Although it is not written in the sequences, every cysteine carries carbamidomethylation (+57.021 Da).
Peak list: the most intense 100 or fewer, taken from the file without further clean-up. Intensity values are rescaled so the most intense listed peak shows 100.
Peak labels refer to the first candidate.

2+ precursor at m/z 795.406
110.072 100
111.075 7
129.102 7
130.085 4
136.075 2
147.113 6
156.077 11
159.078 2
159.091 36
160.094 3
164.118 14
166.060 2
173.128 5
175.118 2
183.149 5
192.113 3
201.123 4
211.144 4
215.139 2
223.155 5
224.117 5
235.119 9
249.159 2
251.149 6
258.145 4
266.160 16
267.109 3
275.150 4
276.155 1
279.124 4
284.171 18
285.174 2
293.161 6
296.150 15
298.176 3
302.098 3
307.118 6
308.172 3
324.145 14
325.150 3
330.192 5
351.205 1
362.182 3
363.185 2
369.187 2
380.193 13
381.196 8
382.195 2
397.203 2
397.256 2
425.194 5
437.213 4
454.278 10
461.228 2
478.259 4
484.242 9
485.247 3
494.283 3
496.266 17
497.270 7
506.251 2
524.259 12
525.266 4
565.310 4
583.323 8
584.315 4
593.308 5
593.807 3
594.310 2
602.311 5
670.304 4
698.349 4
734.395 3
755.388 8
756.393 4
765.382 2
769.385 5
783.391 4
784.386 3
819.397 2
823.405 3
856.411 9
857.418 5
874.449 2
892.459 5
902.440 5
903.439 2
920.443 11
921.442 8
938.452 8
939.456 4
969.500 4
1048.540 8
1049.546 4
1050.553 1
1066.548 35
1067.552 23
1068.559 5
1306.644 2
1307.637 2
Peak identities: {"147.113": "y1 +K", "284.171": "y2 +H", "397.256": "y3 +L", "454.278": "y4 +G", "583.323": "y5 +E", "698.349": "y6 +D", "769.385": "y7 +A", "856.411": "y8 +S", "969.500": "y9 +L", "1066.548": "y10 +P", "602.311": "y11^2 +H", "201.123": "b2 +VT", "524.259": "b4 +WH", "734.395": "b6 +PL", "892.459": "b8 +SA", "1306.644": "b12", "129.102": "y1-H2O", "130.085": "y1-NH3", "266.160": "y2-H2O", "565.310": "y5-H2O", "1048.540": "y10-H2O", "593.308": "y11-H2O^2", "369.187": "b3-H2O", "506.251": "b4-H2O", "874.449": "b8-H2O", "173.128": "a2", "496.266": "a4", "159.078": "int. SA", "183.149": "int. PL-CO", "211.144": "int. PL", "223.155": "int. LH-CO", "235.119": "int. HP", "251.149": "int. LH", "296.150": "int. WH-CO", "298.176": "int. PLS", "302.098": "int. DEG", "308.172": "int. GLH", "324.145": "int. WH", "425.194": "int. TWH", "437.213": "int. EGLH", "484.242": "int. PLSAD", "110.072": "imm. H", "159.091": "imm. W", "111.075": "imm. H+i", "160.094": "imm. W+i", "285.174": "y2+i", "325.150": "int. WH+i", "485.247": "int. PLSAD+i", "497.270": "a4+i", "525.266": "b4+i", "593.807": "y11-H2O^2+i", "594.310": "y11-H2O^2+2i", "857.418": "y8+i", "1049.546": "y10-H2O+i", "1050.553": "y10-H2O+2i", "1067.552": "y10+i", "1068.559": "y10+2i", "1307.637": "b12+i"}
Candidates:
* VTWHPLSADEGLHK: 99%
Formula: C72H108N20O21; Theoretical neutral mass: 1588.7998 Da; Matched intensity: 73%; Cleavages seen: 12 of 13; From protein: Collagen alpha-1(XIV) chain (COL14A1, Q05707)

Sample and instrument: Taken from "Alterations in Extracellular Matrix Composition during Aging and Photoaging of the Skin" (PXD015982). Organism of origin: Homo sapiens. Recorded for this sample: material: skin, forearm (sun-exposed). Proteolysis was carried out with trypsin. The spectra were recorded on LTQ Orbitrap Velos.